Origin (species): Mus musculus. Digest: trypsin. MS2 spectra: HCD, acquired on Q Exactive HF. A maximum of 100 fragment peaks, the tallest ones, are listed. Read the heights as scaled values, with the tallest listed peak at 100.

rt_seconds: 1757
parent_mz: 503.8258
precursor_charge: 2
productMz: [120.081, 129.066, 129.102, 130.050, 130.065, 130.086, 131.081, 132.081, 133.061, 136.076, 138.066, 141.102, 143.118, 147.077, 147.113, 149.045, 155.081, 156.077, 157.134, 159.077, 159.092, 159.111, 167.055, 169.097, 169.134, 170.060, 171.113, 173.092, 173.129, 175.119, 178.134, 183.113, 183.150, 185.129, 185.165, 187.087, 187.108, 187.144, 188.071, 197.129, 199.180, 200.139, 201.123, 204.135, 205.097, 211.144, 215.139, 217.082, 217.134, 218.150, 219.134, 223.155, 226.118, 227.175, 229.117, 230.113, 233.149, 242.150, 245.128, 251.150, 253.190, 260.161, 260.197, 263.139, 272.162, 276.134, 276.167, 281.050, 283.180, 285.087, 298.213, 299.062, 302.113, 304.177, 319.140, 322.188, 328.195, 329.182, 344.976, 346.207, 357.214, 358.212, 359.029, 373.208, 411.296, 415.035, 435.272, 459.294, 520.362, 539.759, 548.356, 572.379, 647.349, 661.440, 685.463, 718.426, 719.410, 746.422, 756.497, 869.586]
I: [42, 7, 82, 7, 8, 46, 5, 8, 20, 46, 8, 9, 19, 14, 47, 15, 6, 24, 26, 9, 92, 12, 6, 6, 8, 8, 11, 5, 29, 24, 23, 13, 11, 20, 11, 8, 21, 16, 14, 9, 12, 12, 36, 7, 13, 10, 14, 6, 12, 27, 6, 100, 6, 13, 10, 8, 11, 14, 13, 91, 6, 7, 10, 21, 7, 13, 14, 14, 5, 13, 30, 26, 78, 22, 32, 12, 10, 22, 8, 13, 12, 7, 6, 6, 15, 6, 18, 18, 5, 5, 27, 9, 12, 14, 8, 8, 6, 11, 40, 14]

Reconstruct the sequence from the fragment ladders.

The neutral mass is 1005.637 Da for the 2+ precursor at m/z 503.8258.

y-ion series, C-terminus onward, starting at 19.018 (water plus a proton):
y1 147.113: +128.095 = K
y2 218.150: +71.037 = A
y3 346.207: +128.057 = Q
y4 459.294: +113.087 = L/I
y5 572.379: +113.085 = L/I
y6 685.463: +113.084 = L/I
y7 756.497: +71.034 = A
y8 869.586: +113.089 = L/I
MH+ - last y ion: 137.06 = H

Starting from a proton (1.007), the b series reads from the N-terminus:
b2 251.150: +250.143 = possibly H + L/I
b3 322.188: +71.038 = A
b4 435.272: +113.084 = L/I
b5 548.356: +113.084 = L/I
b6 661.440: +113.084 = L/I
What remains between the final b ion and the whole peptide (MH+, less water)? 327.19 = a gap that this step does not resolve

Peptide match HLALLLQAK; calc. mass 1005.634 Da. Caveat: nothing in these steps tells L from I.

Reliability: 99%
Peak labels:
y(1)-H2O 129.102
y(1)-NH3 130.086
y(1) 147.113
y(2)-H2O 200.139
y(2)-NH3 201.123
y(2) 218.150
a(2) 223.155
b(2) 251.150
int LAL 298.213
b(3)-H2O 304.177
b(3) 322.188
y(3)-NH3 329.182
y(3) 346.207
int LALL 411.296
b(4) 435.272
y(4) 459.294
a(5) 520.362
b(5) 548.356
y(5) 572.379
b(6) 661.440
y(6) 685.463
y(7) 756.497
y(8) 869.586